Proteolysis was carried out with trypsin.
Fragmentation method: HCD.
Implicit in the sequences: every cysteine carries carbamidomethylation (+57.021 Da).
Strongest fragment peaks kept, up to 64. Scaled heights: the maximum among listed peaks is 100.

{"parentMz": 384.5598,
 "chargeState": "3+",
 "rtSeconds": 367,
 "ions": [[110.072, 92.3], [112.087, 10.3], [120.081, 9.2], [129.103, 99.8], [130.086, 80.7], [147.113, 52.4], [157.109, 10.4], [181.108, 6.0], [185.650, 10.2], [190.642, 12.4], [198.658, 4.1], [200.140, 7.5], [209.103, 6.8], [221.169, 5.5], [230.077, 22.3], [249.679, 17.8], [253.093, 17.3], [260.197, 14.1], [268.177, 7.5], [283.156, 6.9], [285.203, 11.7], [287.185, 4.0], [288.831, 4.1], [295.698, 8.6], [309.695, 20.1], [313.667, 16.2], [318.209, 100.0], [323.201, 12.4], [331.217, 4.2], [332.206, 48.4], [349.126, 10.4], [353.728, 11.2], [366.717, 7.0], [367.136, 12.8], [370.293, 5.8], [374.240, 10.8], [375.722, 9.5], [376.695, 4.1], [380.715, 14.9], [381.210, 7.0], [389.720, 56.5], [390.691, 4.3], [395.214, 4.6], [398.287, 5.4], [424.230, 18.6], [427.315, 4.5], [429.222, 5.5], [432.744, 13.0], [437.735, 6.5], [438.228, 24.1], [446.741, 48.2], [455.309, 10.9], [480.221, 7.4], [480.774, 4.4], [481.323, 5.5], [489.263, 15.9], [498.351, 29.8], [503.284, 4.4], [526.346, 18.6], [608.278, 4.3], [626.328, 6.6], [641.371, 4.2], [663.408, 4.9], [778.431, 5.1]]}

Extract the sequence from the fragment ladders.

Converting the precursor at m/z 384.5598 (3+) to neutral mass gives 1150.658 Da.

y ions: C-terminus first, starting mass water plus a proton (19.018):
y1 147.113: +128.095 = K
y2 260.197: +113.084 = L/I
y3 374.240: +114.043 = N
y4 489.263: +115.023 = D
y5 626.328: +137.065 = H
Whole peptide (MH+) minus the last y ion: 525.34 = a gap of unknown composition

b series, N-terminal residue first, counted from a proton (1.007):
b2 285.203: +284.196 = a gap that may be K + R (this step gives no order)
b3 398.287: +113.084 = L/I
b4 455.309: +57.022 = G
b5 526.346: +71.037 = A
b6 663.408: +137.062 = H
b7 778.431: +115.023 = D
The gap from the last b ion to the whole peptide (MH+, less water) is 355.22, which corresponds to a gap of unknown composition

Result: [284.196]LGAHDNLK, incomplete where a mass is shown. L is written for L/I.

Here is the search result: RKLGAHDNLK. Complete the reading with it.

284.196 = RK (calculated 284.196)
The peptide's calculated mass is 1150.657 Da.

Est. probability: 99%
Matched peaks:
| m/z | ion |
|---|---|
| 110.072 | imm. H |
| 112.087 | imm. R-NH3 |
| 129.103 | y1-H2O+ |
| 130.086 | y1-NH3+ |
| 147.113 | y1+ |
| 181.108 | internal AH-CO |
| 190.642 | b3-H2O++ |
| 209.103 | internal AH |
| 230.077 | internal DN |
| 253.093 | internal HD |
| 260.197 | y2+ |
| 268.177 | b2-NH3+ |
| 285.203 | b2+ |
| 313.667 | y5++ |
| 323.201 | b6-H2O++ |
| 332.206 | b6++ |
| 367.136 | internal HDN |
| 370.293 | a3+ |
| 374.240 | y3+ |
| 380.715 | b7-H2O++ |
| 381.210 | b7-NH3++ |
| 389.720 | b7++ |
| 398.287 | b3+ |
| 427.315 | a4+ |
| 437.735 | b8-H2O++ |
| 438.228 | b8-NH3++ |
| 446.741 | b8++ |
| 455.309 | b4+ |
| 480.221 | internal HDNL |
| 489.263 | y4+ |
| 498.351 | a5+ |
| 503.284 | b9++ |
| 526.346 | b5+ |
| 626.328 | y5+ |
| 663.408 | b6+ |
| 778.431 | b7+ |